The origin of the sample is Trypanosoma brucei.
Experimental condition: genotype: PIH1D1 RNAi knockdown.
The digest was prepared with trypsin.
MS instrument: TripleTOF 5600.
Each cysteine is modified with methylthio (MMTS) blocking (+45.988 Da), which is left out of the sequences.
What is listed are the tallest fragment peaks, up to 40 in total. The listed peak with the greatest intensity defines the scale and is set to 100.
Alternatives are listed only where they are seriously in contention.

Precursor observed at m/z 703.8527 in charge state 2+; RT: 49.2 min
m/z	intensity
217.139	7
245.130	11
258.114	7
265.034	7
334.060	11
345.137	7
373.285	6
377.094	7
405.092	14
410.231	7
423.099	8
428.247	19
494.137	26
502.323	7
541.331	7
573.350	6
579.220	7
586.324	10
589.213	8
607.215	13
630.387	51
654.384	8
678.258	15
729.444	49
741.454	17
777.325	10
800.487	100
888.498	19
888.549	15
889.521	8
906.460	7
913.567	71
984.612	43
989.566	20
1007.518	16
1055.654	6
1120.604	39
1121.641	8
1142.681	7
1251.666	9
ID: CDSAALAVGAELLK
Probability correct: 0.99
Mods: only the fixed ones; Bonds covered: 10 of 13; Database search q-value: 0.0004; Observed mass: 1405.691 Da; Stretches of unproven order: C1-D2, L12-K14
Interpreted peaks:
265.034 b2+
334.060 b3-H2O+
345.137 internal DSAA
373.285 y3+
405.092 b4-H2O+
423.099 b4+
494.137 b5+
502.323 y4+
573.350 y5+
579.220 a6+
589.213 b6-H2O+
607.215 b6+
630.387 y6+
678.258 b7+
729.444 y7+
777.325 b8+
800.487 y8+
913.567 y9+
984.612 y10+
1055.654 y11+
1142.681 y12+